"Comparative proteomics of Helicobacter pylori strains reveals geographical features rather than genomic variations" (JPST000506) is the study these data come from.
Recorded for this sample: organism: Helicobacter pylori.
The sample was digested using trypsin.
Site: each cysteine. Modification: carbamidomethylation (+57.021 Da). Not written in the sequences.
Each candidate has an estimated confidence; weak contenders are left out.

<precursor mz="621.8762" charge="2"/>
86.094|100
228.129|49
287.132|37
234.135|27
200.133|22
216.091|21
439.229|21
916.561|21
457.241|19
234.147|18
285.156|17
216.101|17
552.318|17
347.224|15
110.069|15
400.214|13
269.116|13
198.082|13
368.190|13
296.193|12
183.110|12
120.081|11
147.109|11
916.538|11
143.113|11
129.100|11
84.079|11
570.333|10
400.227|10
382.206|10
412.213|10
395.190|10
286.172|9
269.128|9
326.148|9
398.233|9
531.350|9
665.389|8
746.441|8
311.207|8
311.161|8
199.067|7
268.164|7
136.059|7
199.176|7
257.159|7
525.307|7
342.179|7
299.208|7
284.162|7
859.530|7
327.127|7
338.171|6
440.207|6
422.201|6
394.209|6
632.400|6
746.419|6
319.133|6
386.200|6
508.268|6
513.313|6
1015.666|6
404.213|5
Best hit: GGLVGINTAIISK, 99%
Molecular formula: C55H99N15O17 | Precursor mass error: +2.8 ppm | Measured neutral mass: 1241.738 Da | Order not shown by the fragments: G1-L3, A9-I10
Fragment assignments: 86.09 immonium L/I, 228.13 b3+, 287.13 internal NTA, 200.13 a3+, 234.15 y2+, 285.16 internal GIN, 347.22 y3+, 400.21 internal INTA, 147.11 y1+, 916.54 y9+, 129.10 y1-H2O+, 84.08 immonium K-NH3, 286.17 internal TAI, 269.13 internal NTA-H2O, 531.35 y5+, 746.44 y7+, 268.16 internal TAI-H2O, 859.53 y8+, 632.40 y6+, 386.20 internal GINT